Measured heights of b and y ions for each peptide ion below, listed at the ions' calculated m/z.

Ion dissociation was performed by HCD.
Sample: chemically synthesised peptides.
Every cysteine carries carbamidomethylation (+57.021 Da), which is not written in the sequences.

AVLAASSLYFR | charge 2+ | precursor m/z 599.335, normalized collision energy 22
1. 171.113 <829> [b2]
2. 175.119 <71> [y1]
3. 284.197 <894> [b3]
4. 322.187 <154> [y2]
5. 355.234 <593> [b4]
6. 386.703 <3> [y6 2+]
7. 422.222 <27> [y7 2+]
8. 426.271 <358> [b5]
9. 457.740 <25> [y8 2+]
10. 485.251 <273> [y3]
11. 513.303 <106> [b6]
12. 514.282 <999> [y9 2+]
13. 563.816 <32> [y10 2+]
14. 598.335 <161> [y4]
15. 600.335 <26> [b7]
16. 685.367 <279> [y5]
17. 713.419 <26> [b8]
18. 772.399 <656> [y6]
19. 843.436 <788> [y7]
20. 876.483 <21> [b9]
21. 914.473 <684> [y8]
22. 1023.551 <7> [b10]
23. 1027.557 <390> [y9]
24. 1126.625 <2> [y10]

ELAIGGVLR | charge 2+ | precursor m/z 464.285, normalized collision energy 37
1. 175.119 <211> [y1]
2. 243.134 <203> [b2]
3. 288.203 <38> [y2]
4. 307.703 <5> [y6 2+]
5. 314.171 <65> [b3]
6. 387.271 <19> [y3]
7. 444.293 <110> [y4]
8. 501.314 <999> [y5]
9. 614.398 <310> [y6]
10. 685.436 <433> [y7]
11. 798.520 <9> [y8]

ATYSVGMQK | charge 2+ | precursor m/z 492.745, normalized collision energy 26
1. 147.113 <372> [y1]
2. 173.092 <306> [b2]
3. 275.171 <66> [y2]
4. 406.702 <260> [y7 2+]
5. 463.233 <361> [y4]
6. 562.302 <239> [y5]
7. 649.334 <689> [y6]
8. 812.397 <999> [y7]
9. 913.445 <69> [y8]

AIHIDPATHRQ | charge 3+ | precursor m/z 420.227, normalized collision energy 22
1. 147.076 <22> [y1]
2. 185.128 <33> [b2]
3. 220.622 <39> [y3 2+]
4. 271.146 <54> [y4 2+]
5. 275.653 <13> [b5 2+]
6. 303.178 <22> [y2]
7. 322.187 <127> [b3]
8. 324.179 <47> [b6 2+]
9. 355.191 <999> [y6 2+]
10. 359.698 <20> [b7 2+]
11. 410.222 <19> [b8 2+]
12. 412.704 <52> [y7 2+]
13. 435.271 <26> [b4]
14. 440.236 <109> [y3]
15. 469.246 <154> [y8 2+]
16. 537.776 <386> [y9 2+]
17. 541.284 <200> [y4]
18. 550.298 <444> [b5]
19. 556.802 <20> [b10 2+]
20. 612.321 <41> [y5]
21. 647.351 <36> [b6]
22. 709.374 <54> [y6]
23. 718.388 <67> [b7]
24. 824.401 <32> [y7]